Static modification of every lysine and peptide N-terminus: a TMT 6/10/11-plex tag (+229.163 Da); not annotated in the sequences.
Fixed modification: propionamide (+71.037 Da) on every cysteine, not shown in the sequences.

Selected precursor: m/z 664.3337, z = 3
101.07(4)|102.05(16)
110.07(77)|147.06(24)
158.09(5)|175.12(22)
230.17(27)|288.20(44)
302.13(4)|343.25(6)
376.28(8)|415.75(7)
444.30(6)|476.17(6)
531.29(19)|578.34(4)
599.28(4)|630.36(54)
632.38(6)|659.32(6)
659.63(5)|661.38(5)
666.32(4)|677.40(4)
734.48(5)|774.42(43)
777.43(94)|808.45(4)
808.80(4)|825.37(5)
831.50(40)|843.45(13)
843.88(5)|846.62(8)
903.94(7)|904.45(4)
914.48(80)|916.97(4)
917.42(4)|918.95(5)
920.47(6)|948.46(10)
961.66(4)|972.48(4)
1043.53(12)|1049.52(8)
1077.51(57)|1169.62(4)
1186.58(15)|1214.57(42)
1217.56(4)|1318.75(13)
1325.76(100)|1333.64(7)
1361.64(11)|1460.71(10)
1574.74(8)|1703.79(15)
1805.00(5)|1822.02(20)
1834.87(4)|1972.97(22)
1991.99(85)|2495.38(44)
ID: LTSENCEHFVNELR
Probability correct: 99%
Modifications: only the fixed ones | Precursor mass error: +0.6 ppm | Explained intensity: 59% | Backbone bonds with an ion: 12 of 13 | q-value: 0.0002 | Protein: Phospholipase A and acyltransferase 3 (Plaat3, Q8R3U1) | Species: Mus musculus | Measured neutral mass: 1989.979 Da
Peak annotations: y1+ at 175.12, y2+ at 288.20, y4+ at 531.29, y5+ at 630.36, y6+ at 777.43, y7+ at 914.48, y8+ at 1043.53, y9+ at 1217.56, y10++ at 666.32, b1+ at 343.25, b2+ at 444.30, b5+ at 774.42, b6+ at 948.46, b7+ at 1077.51, b8+ at 1214.57, b9+ at 1361.64, b10+ at 1460.71, b11+ at 1574.74, b12+ at 1703.79, y1-NH3+ at 158.09, b8-NH3++ at 599.28, b12-NH3++ at 843.88, a6+ at 920.47, a7+ at 1049.52, a8+ at 1186.58, a9+ at 1333.64, immonium E at 102.05, immonium H at 110.07, tag ion at 230.17

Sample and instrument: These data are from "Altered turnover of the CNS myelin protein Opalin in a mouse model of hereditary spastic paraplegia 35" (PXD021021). Species sampled: Mus musculus. Protein digestion was performed with trypsin. MS/MS acquired on LTQ Orbitrap Velos. Peaks come from MaxQuant's processed lists, in which most multiply charged fragments are given as 1+.